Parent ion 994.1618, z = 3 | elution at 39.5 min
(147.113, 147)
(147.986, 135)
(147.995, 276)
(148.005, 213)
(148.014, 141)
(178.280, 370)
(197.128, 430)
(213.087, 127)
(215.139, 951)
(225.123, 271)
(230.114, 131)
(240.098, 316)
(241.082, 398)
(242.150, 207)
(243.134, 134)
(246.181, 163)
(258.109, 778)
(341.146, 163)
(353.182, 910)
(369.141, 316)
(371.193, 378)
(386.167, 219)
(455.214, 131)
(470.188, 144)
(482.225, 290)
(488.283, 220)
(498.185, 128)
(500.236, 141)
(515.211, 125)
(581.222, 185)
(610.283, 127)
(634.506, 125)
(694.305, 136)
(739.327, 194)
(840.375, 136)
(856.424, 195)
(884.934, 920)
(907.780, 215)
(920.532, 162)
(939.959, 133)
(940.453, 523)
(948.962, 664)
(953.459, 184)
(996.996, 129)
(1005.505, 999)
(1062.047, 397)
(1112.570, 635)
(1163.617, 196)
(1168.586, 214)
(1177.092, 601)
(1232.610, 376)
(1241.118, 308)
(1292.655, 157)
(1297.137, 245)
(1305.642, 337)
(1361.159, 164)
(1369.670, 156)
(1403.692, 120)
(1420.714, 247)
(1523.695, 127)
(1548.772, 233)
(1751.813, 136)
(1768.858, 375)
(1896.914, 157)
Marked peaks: {"147.113": "y1", "246.181": "y2", "488.283": "y4", "920.532": "y7", "1163.617": "y9", "1292.655": "y10", "1420.714": "y11", "1548.772": "y12", "856.424": "y13++", "1768.858": "y14", "884.934": "y14++", "1896.914": "y15", "948.962": "y15++", "1005.505": "y16++", "1062.047": "y17++", "1112.570": "y18++", "1177.092": "y19++", "1241.118": "y20++", "1305.642": "y21++", "1369.670": "y22++", "243.134": "b2", "371.193": "b3", "500.236": "b4", "1403.692": "y11-NH3", "939.959": "y15-H2O++", "940.453": "y15-NH3++", "996.996": "y16-NH3++", "1168.586": "y19-NH3++", "1232.610": "y20-NH3++", "1297.137": "y21-NH3++", "1361.159": "y22-NH3++", "225.123": "b2-H2O", "353.182": "b3-H2O", "482.225": "b4-H2O", "610.283": "b5-H2O", "739.327": "b6-H2O", "840.375": "b7-H2O", "953.459": "b8-H2O", "215.139": "a2", "230.114": "int(QE-CO)", "240.098": "int(QE-H2O)", "242.150": "int(IQ)", "258.109": "int(QE)", "386.167": "int(QEQ)", "515.211": "int(QEQE)"}
Candidates, best first:
#1 EIQEQETLLQGYQQENERLYNQVK (99%)
Mods: none | Molecular formula: C128H202N36O46 | Monoisotopic mass: 2979.4574 Da | Error: +2.1 ppm | Share of listed intensity explained: 79% | Bond coverage: 18 of 23 | Residues whose order the peaks leave open: E1-I2, N16-E17, R18-Y20, N21-Q22

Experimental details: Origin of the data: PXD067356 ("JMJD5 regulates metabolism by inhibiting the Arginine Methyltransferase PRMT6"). Species listed for the study: Homo sapiens and Mus musculus. Recorded for this sample: genotype: JMJD5 wild type. Proteins were cut into peptides with trypsin. Fragmentation: HCD; instrument: Orbitrap Fusion Lumos.